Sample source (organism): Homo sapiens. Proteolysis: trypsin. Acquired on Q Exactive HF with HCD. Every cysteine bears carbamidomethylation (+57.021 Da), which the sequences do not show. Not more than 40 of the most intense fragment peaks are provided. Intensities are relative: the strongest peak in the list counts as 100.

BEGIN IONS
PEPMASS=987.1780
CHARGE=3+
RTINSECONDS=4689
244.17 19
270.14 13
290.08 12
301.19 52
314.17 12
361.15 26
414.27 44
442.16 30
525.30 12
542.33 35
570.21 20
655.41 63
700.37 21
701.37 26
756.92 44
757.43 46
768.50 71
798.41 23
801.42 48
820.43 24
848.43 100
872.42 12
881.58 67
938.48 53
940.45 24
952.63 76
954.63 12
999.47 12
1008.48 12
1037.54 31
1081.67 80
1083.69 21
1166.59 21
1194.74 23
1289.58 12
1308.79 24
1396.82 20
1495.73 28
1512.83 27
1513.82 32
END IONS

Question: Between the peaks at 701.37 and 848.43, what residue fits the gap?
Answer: That is a gap of 147.06, so it matches phenylalanine (F) (residue mass 147.07).

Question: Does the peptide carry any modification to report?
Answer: Modifications to report: none.

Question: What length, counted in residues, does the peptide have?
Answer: It has 26 residues.

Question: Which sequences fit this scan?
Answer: KLGLCEFPDNDQFSNLEALLIQIGPK
Chance of being right: 99%

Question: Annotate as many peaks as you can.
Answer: b7 at 848.43, y10 at 1081.67, y9 at 952.63, y7 at 768.50, y8 at 881.58, y6 at 655.41, y3 at 301.19, y4 at 414.27, y5 at 542.33, internal-PDND at 442.16, b6 at 701.37, y12 at 1308.79, y11 at 1194.74, internal-PDNDQ at 570.21, y2 at 244.17, internal-LEA at 314.17, b11 at 1289.58, y5-NH3 at 525.30, internal-CE at 290.08

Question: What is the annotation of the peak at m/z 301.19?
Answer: m/z 301.19: y3, the last 3 residues (GPK), charge 1+.

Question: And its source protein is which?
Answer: DNA mismatch repair protein Msh2 (MSH2, P43246), residues 172 to 197.